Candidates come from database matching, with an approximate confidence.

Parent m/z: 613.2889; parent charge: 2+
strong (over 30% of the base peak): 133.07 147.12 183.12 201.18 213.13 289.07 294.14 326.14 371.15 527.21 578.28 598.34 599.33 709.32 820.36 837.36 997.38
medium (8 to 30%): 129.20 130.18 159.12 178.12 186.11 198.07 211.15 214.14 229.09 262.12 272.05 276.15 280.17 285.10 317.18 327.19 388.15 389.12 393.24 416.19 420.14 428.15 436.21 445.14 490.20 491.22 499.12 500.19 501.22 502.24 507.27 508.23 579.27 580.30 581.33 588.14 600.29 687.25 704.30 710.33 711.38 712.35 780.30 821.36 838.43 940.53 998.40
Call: EVC[Carbamidomethyl]QMANVFK 0.99
Modified residues: carbamidomethylation on C3
Chemical formula: C52H84N14O16S2
Calculated monoisotopic mass: 1224.5631 Da
Mass error: +0.1 ppm
Bond coverage: 8 of 9
Protein match: Acetyl-coenzyme A synthetase (acsA, Q112I3)
Observed mass: 1224.563 Da
Residues the ladder does not order: E1-V2
Matched peaks: 147.12 (y1), 201.18 (a2), 211.15 (b2-H2O), 229.09 (b2), 276.15 (y2-H2O), 294.14 (y2), 371.15 (b3-H2O), 389.12 (b3), 393.24 (y3), 490.20 (y4-NH3), 499.12 (b4-H2O), 507.27 (y4), 508.23 (y4 13C), 578.28 (y5), 579.27 (y5 13C), 709.32 (y6), 710.33 (y6 13C), 837.36 (y7), 838.43 (y7 13C), 997.38 (y8), 998.40 (y8 13C)

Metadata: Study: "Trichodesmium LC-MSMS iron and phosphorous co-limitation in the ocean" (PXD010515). In terms of species, the sample is from Trichodesmium erythraeum IMS101. Sample conditions: strain: IMS101. Proteins were subjected to digestion with trypsin. The mass spectrometer was Orbitrap Fusion. Expect fragment mass errors of up to 0.5 m/z.